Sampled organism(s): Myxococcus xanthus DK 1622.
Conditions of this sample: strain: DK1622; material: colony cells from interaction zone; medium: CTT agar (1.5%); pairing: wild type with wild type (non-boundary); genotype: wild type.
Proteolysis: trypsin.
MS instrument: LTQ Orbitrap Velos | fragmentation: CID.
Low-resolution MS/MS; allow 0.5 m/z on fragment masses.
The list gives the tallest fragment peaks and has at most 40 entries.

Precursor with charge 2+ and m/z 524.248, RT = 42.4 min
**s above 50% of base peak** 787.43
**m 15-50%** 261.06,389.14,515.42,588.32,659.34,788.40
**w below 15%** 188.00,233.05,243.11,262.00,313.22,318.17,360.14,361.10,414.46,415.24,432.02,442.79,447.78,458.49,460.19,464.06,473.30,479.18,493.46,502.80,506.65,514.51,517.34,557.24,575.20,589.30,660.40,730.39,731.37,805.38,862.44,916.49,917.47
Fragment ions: y3 +NAR = 360.14, y4 +L = 473.30, y5 +D = 588.32, y6 +A = 659.34, y7 +A = 730.39, y8 +G = 787.43, y9 +E = 916.49, b2 +ME = 261.06, b3 +G = 318.17, b4 +A = 389.14, b5 +A = 460.19, b6 +D = 575.20, b2-H2O = 243.11, b6-H2O = 557.24, a2 = 233.05, a4 = 361.10, precursor-H2O(2+) = 515.42, y5 13C = 589.30, y6 13C = 660.40, y7 13C = 731.37, y8 13C = 788.40, y9 13C = 917.47
Rank 1: MEGAADLNAR - 99%
Mods: none
Share of listed intensity explained: 82%
Backbone bonds with an ion: 7 of 9
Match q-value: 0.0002
Protein match: Uncharacterized protein (MXAN_1916, Q1DB13)
Protein positions: 127-136
Measured neutral mass: 1046.481 Da
Order not fixed by the main ion series: N8-R10